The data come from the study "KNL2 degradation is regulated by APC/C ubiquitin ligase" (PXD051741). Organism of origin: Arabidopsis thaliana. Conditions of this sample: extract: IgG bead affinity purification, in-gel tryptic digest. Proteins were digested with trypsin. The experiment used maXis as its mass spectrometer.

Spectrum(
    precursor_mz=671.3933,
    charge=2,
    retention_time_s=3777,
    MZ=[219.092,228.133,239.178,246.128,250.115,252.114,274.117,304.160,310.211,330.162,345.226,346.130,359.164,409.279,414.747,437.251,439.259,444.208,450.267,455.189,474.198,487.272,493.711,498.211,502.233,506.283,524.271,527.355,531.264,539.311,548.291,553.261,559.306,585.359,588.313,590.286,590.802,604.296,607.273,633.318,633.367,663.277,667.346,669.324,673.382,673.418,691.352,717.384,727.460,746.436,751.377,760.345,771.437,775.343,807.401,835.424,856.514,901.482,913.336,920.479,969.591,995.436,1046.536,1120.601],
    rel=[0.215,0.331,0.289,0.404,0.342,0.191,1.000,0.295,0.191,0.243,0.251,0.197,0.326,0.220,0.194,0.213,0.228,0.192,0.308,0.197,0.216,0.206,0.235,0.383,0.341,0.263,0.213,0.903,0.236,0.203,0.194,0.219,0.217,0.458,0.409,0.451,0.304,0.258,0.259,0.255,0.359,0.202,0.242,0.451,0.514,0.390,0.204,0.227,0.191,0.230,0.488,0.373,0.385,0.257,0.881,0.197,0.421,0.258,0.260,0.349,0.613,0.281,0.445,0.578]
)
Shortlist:
1) SWVIESLPGILK (fairly high)
Mods: none | Formula: C64H104N14O17 | Calculated monoisotopic mass: 1340.7704 Da | Precursor mass error: +1.2 ppm | Share of listed intensity explained: 17% | Backbone bonds with an ion: 5 of 11 | Neutral mass: 1340.772 Da
Fragment annotation: a2 at 246.13 | b2 at 274.12 | y5 at 527.36 | y7 at 727.46 | y8 at 856.51 | y9 at 969.59